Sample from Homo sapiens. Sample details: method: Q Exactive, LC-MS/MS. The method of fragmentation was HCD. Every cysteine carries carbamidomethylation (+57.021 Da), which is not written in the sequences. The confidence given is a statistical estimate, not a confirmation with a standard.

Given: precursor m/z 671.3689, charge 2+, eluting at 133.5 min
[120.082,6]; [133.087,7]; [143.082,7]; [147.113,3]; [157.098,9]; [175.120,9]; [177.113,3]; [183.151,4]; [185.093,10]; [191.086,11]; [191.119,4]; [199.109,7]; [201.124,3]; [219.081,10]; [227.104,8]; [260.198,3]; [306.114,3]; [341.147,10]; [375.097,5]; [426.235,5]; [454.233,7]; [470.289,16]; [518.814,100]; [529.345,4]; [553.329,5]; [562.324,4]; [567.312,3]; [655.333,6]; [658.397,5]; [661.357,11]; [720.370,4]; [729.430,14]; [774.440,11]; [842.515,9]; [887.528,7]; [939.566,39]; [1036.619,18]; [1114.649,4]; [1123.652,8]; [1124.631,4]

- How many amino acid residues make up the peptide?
  Number of residues: 12.

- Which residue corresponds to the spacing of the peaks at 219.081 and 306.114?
  Gap of 87.033 observed, consistent with residue mass 87.032 for serine (S).

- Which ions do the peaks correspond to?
  157.098 (SP-CO internal), 175.120 (y1), 185.093 (SP internal), 191.086 (a2), 219.081 (b2), 306.114 (b3), 470.289 (y8^2), 518.814 (y9^2), 529.345 (y4), 553.329 (y10-H2O^2), 562.324 (y10^2), 658.397 (y5), 729.430 (y6), 842.515 (y7), 939.566 (y8), 1036.619 (y9), 1123.652 (y10)

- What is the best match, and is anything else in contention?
  SMSPPIAEQIIR
Match confidence: near certain, 99%
Alternatives: none in contention

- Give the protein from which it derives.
  Serine palmitoyltransferase 3 (SPTLC3, Q9NUV7), residues 402 to 413.

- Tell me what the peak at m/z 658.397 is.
  That peak, m/z 658.397, is y5: the last 5 residues (EQIIR), charge 1+.

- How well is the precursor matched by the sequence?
  Taking 671.3634 as the calculated m/z, the error equals +8.2 ppm.